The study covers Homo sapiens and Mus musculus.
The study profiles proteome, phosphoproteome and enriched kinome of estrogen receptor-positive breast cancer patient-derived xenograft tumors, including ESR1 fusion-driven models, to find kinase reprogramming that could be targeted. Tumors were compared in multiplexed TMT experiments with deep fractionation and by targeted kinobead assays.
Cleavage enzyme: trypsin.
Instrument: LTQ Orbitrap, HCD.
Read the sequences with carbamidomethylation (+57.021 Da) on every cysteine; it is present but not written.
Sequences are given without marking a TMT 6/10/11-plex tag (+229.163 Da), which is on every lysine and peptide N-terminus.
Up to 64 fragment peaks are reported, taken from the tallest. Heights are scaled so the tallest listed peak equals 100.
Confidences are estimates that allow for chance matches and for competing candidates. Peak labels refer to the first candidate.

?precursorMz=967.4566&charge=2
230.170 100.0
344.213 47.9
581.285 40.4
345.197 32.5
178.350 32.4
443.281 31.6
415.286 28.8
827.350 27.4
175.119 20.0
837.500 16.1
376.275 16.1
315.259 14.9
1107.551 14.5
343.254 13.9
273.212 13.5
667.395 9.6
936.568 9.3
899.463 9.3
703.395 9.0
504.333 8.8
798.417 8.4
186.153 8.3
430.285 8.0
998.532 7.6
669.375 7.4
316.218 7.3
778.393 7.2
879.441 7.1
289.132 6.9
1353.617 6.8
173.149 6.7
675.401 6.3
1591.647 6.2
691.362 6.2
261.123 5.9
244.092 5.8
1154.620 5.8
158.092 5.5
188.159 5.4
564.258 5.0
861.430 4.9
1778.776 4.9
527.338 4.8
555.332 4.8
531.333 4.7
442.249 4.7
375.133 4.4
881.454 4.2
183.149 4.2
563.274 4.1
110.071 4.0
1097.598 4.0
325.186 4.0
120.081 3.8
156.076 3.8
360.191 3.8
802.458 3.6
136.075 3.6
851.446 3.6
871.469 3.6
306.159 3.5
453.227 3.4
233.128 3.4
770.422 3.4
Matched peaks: immonium F = 120.08, y1-NH3 = 158.09, y1 = 175.12, tag ion = 230.17, y2-NH3 = 289.13, y2 = 306.16, a1 = 315.26, b1 = 343.25, internal MDQ = 375.13, b2 = 430.29, y3 = 453.23, b3 = 531.33, y4-H2O = 563.27, y4-NH3 = 564.26, y4 = 581.29, b4 = 691.36, b5 = 778.39, y6 = 827.35, a6 = 851.45, b6-H2O = 861.43, b6 = 879.44, b8 = 1107.55, b10 = 1353.62, y13 = 1591.65
Call: LSTCSTLDMDQFMR (99%)
Modified residues: only the fixed ones | Chemical formula: C77[13C]4H133N20[15N]O27S3 | Monoisotopic mass: 1932.8946 Da | Share of listed intensity explained: 44% | Backbone bonds with an ion: 11 of 13 | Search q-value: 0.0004 | Observed mass: 1932.899 Da | Termini: one end was not made by the enzyme | Order not fixed by the main ion series: L7-D8, M9-D10